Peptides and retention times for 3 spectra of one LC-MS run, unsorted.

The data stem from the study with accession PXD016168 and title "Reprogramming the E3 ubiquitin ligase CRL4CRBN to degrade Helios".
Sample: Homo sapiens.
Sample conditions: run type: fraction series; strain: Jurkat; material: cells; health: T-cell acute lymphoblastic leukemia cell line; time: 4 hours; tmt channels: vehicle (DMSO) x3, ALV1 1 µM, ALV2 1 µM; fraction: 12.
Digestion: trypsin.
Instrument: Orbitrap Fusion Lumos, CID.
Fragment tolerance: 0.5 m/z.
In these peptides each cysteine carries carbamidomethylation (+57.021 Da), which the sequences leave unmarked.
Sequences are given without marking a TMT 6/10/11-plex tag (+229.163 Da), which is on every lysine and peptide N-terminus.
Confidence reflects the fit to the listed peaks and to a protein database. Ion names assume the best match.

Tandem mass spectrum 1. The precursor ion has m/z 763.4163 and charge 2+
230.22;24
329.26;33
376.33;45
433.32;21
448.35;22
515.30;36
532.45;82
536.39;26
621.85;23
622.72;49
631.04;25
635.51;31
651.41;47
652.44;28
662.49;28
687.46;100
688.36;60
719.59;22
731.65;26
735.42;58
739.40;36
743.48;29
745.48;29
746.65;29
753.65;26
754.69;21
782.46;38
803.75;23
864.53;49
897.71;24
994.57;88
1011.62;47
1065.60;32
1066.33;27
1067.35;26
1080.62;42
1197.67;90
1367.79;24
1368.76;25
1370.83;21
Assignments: 329.26 = b1, 376.33 = y1, 433.32 = y2, 515.30 = b2, 532.45 = y3, 662.49 = b3, 719.59 = b4, 864.53 = y6, 994.57 = b6, 1011.62 = y7, 1197.67 = y8
Potential peptides:
1) VWFGCDVGK: 99%
Recorded at 132.3 min

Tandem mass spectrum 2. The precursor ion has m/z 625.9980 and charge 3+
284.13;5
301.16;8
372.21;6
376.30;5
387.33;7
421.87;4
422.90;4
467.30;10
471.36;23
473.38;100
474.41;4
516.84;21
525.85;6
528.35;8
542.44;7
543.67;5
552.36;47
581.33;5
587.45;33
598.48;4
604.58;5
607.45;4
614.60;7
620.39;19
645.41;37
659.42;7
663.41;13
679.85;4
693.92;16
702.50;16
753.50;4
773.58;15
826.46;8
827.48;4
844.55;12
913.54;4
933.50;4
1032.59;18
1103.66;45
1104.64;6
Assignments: 376.30 = y1, 467.30 = b6^2+, 473.38 = y2, 474.41 = y2 M+1, 516.84 = b7^2+, 542.44 = b3-H2O, 552.36 = y7^2+ or b8^2+, 587.45 = y3, 620.39 = parent-H2O^3+, 645.41 = b9^2+, 659.42 = b4, 702.50 = b10^2+, 773.58 = y4, 826.46 = y5-H2O, 827.48 = y5-H2O M+1, 844.55 = y5, 933.50 = b6, 1032.59 = b7, 1103.66 = y7, 1104.64 = y7 M+1
Potential peptides:
1) SQDVNCVAWNPK: 99%
Recorded at 76.9 min

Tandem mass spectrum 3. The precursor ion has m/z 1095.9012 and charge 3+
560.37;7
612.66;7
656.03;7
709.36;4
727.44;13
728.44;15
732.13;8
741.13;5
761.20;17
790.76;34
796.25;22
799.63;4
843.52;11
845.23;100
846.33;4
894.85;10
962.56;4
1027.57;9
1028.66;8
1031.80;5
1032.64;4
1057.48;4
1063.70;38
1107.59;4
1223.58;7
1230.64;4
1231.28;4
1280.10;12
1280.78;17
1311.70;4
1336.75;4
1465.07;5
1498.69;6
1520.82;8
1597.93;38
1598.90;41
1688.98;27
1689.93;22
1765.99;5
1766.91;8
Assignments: 560.37 = y3, 709.36 = y4-H2O, 727.44 = y4, 728.44 = b4, 761.20 = y13^2+, 796.25 = y15-H3PO4^2+ or y14^2+, 799.63 = y6-H3PO4, 843.52 = b5, 845.23 = y15^2+, 894.85 = y16^2+, 1027.57 = b7, 1063.70 = parent-H3PO4^3+, 1107.59 = b8-NH3, 1223.58 = b9, 1280.10 = b24^2+ or y24^2+, 1336.75 = y11, 1465.07 = y27^2+, 1498.69 = b12, 1520.82 = y13, 1597.93 = b13, 1598.90 = b13 M+1, 1688.98 = y15, 1689.93 = y15 M+1, 1765.99 = b15
Potential peptides:
1) QPSWDPSPVSSTVPAPSPLSAAAVS(+79.97)PSK: 95%
Recorded at 184.8 min